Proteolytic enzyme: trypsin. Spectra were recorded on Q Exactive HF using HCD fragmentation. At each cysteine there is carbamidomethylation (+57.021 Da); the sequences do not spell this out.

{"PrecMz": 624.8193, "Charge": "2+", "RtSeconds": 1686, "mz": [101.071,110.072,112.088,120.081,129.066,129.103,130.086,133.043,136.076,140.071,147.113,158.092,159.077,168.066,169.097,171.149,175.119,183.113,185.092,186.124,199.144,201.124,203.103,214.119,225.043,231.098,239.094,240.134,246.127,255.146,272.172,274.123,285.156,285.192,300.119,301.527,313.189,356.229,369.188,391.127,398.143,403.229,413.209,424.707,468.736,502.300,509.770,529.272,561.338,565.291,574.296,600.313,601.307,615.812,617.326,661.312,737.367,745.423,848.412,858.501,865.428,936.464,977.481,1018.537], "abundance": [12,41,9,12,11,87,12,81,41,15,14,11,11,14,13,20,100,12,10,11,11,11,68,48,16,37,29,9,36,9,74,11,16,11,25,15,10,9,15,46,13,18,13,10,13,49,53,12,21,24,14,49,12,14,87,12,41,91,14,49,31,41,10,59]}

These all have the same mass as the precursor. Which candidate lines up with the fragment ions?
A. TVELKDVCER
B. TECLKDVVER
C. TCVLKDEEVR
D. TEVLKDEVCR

The answer is B, TECLKDVVER. Matched b and y ions: 3 for A, 11 for B, 3 for C and 5 for D.

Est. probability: 99%
Matched peaks: {"112.088": "immonium R-NH3", "133.043": "immonium C(cam)", "158.092": "y1-NH3", "171.149": "internal VV-CO", "175.119": "y1", "199.144": "internal VV", "203.103": "a2", "231.098": "b2", "246.127": "internal CL-CO", "274.123": "internal CL", "391.127": "b3", "403.229": "y3", "502.300": "y4", "509.770": "y8(2+)", "565.291": "y9-H2O(2+)", "574.296": "y9(2+)", "615.812": "p-H2O(2+)", "617.326": "y5", "745.423": "y6", "858.501": "y7", "1018.537": "y8"}